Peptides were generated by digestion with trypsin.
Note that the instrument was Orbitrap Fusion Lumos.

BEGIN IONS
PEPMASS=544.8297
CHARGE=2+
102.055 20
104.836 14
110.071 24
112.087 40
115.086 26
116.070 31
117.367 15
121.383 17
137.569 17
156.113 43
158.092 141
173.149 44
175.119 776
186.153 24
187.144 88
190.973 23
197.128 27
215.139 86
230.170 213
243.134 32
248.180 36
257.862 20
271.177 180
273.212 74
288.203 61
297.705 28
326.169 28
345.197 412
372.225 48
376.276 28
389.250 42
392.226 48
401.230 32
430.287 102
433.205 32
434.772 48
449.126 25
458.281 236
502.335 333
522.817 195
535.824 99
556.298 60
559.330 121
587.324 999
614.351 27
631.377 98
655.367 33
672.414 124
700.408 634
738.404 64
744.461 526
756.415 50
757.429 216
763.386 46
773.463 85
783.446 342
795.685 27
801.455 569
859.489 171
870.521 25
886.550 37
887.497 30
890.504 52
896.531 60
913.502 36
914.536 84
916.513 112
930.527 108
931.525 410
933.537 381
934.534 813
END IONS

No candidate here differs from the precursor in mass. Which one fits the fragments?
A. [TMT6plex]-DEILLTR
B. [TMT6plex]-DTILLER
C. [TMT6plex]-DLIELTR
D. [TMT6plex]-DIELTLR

D, [TMT6plex]-DIELTLR.

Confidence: 99%
Fragment matches: 102.055 imm. E, 112.087 imm. R-17, 158.092 y1-17, 175.119 y1, 187.144 internal-LT-28, 197.128 internal-LT-18, 215.139 internal-LT, 230.170 cleaved tag, 243.134 internal-IE, 271.177 y2-17, 288.203 y2, 345.197 b1, 372.225 y3-17, 389.250 y3, 430.287 a2, 458.281 b2, 502.335 y4, 535.824 precursor-18^2+, 559.330 a3, 587.324 b3, 614.351 y5-17, 631.377 y5, 672.414 a4, 700.408 b4, 744.461 y6, 773.463 a5, 783.446 b5-18, 801.455 b5, 886.550 a6, 896.531 b6-18, 914.536 b6